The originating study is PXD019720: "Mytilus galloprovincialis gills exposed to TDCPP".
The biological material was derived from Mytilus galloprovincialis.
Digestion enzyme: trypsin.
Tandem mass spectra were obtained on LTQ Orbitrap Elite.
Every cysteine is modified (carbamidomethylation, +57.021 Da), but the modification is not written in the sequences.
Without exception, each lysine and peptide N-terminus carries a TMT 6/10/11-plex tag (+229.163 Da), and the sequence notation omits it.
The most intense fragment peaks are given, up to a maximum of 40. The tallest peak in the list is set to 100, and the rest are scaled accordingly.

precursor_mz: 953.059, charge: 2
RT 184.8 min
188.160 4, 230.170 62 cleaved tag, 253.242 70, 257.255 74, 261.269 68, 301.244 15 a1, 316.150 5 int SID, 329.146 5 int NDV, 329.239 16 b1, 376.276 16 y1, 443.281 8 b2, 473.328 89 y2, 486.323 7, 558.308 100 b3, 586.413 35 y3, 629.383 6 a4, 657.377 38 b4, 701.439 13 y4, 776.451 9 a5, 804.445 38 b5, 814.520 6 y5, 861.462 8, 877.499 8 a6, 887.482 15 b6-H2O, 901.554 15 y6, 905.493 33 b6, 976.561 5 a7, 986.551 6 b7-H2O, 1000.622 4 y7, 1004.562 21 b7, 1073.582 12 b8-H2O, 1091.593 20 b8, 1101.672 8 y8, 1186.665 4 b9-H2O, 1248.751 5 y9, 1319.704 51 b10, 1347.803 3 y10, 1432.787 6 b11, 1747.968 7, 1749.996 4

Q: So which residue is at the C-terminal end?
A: It is lysine (K).

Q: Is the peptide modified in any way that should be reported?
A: Nope.

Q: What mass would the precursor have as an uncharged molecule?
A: The expression (m/z − 1.00728) × 2 evaluates to 1904.103 Da.

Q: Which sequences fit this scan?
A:
1) VNDVFTVSIDLPK (prob. 99%)

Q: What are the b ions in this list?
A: b1, b2, b3, b4, b5, b6, b7, b8, b10 and b11.